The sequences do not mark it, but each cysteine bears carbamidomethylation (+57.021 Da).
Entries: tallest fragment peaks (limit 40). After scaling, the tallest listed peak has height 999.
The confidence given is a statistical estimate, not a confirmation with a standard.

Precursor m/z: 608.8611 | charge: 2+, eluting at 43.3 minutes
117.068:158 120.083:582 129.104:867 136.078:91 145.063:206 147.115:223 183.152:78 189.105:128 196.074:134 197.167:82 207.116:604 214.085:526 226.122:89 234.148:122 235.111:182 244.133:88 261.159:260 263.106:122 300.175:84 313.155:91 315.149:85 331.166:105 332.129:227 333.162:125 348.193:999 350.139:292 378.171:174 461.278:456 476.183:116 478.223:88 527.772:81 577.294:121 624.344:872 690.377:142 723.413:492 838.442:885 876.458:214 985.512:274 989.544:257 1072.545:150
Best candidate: KVIWIVDESK
Confidence in the match: 0.90
PTMs: none; Chemical formula: C57H93N13O16; Theoretical neutral mass: 1215.6863 Da; Error: +17.5 ppm; Matched intensity: 19%; Cleavages seen: 7 of 9; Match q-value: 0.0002; Order not shown by the fragments: K1-V2, D7-E8
Labelled peaks: 147.115 y1 | 234.148 y2 | 478.223 y4 | 577.294 y5 | 690.377 y6 | 876.458 y7 | 989.544 y8 | 129.104 y1-H2O

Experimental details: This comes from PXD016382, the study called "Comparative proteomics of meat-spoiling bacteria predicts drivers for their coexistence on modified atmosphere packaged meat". Recorded for this sample: material: bacterial cells; medium: meat simulation medium; time: exponential growth phase. Digestion was done with trypsin. Peptides were fragmented with HCD and the spectra were recorded on Q Exactive HF-X.